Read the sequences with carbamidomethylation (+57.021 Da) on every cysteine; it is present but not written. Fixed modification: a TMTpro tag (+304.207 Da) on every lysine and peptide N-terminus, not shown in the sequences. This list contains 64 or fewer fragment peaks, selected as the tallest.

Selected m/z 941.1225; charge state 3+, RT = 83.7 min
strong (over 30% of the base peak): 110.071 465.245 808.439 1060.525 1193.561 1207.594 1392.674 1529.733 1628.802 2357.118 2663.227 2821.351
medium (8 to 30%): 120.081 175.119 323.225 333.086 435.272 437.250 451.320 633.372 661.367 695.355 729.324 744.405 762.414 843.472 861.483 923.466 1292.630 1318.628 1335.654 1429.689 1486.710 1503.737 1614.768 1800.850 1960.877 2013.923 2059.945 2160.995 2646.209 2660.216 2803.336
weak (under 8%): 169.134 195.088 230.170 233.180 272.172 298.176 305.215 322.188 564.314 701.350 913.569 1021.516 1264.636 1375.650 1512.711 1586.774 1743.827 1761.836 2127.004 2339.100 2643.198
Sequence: CPVTVCGDVHGQFHDLMELFR
Est. probability: 99%
Mods: only the fixed ones | Chemical formula: C117[13C]7H190N32[15N]2O35S3 | Theoretical neutral mass: 2820.3471 Da | Cleavages seen: 19 of 20 | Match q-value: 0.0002 | Neutral mass: 2820.346 Da | Order not shown by the fragments: P2-V3
Peak annotations: 175.119 is y1, 322.188 is y2, 435.272 is y3, 564.314 is y4, 695.355 is y5, 808.439 is y6, 923.466 is y7, 1060.525 is y8, 1207.594 is y9, 1335.654 is y10, 1392.674 is y11, 1529.733 is y12, 1628.802 is y13, 1743.827 is y14, 1800.850 is y15, 1960.877 is y16, 2059.945 is y17, 2160.995 is y18, 2357.118 is y20, 465.245 is b1, 661.367 is b3, 762.414 is b4, 861.483 is b5, 1021.516 is b6, 1193.561 is b8, 1292.630 is b9, 1429.689 is b10, 1486.710 is b11, 1614.768 is b12, 1761.836 is b13, 2013.923 is b15, 2127.004 is b16, 1318.628 is y10-17, 1375.650 is y11-17, 1512.711 is y12-17, 2339.100 is y20-18, 744.405 is b4-18, 843.472 is b5-18, 437.250 is a1, 633.372 is a3, 1264.636 is a9, 1586.774 is a12, 2821.351 is precursor, 195.088 is int(HG), 298.176 is int(PVT), 333.086 is int(CGD), 110.071 is immonium H, 120.081 is immonium F, 305.215 is intact tag

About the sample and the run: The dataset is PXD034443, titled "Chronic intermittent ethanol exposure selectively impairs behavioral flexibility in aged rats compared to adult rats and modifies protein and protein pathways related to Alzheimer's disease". Organism(s): Rattus norvegicus. Hippocampus homogenized in 8 M urea/HEPES by sonication, reduced with TCEP, alkylated with iodoacetamide, trypsin digested; TMTpro labelled, fractionated, phosphopeptides enriched for phospho runs; analysed on Q Exactive HF. The sample: material: hippocampus; time: aged (70 weeks old at start); tmt mix: ethanol gavage and water gavage rats; fraction: 6. Proteins were proteolysed with trypsin. Instrument of acquisition: Q Exactive HF.